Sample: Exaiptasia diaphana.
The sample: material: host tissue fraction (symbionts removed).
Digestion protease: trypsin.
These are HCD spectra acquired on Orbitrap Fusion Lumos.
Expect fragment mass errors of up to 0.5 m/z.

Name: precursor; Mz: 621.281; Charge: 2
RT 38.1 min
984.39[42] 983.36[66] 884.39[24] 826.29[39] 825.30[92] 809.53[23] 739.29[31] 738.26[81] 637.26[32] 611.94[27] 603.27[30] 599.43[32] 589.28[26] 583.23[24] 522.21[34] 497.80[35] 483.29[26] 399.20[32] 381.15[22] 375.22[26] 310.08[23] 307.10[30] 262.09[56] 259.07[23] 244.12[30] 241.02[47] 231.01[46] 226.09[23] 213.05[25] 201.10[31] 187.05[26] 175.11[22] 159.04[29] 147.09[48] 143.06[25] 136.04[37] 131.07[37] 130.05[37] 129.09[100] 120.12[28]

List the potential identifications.
1) EEGTSTDFIDK, probability 0.99

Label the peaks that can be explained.
y1 147.09, y2 262.09, y3 375.22, y4 522.21, y5 637.26, y6 738.26, y7 825.30, y9 983.36, b2 259.07, y1-H2O 129.09, y2-H2O 244.12, y5-H2O++ 310.08, y9-H2O++ 483.29, b2-H2O 241.02, a2 231.01, imm(F) 120.12, y6 M+1 739.29, y7 M+1 826.29, y9 M+1 984.39

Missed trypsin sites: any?
Missed sites: 0.

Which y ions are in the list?
y1, y2, y3, y4, y5, y6, y7 and y9.

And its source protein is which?
Sorting nexin-2 (A0A913Y7U5), residues 184 to 194.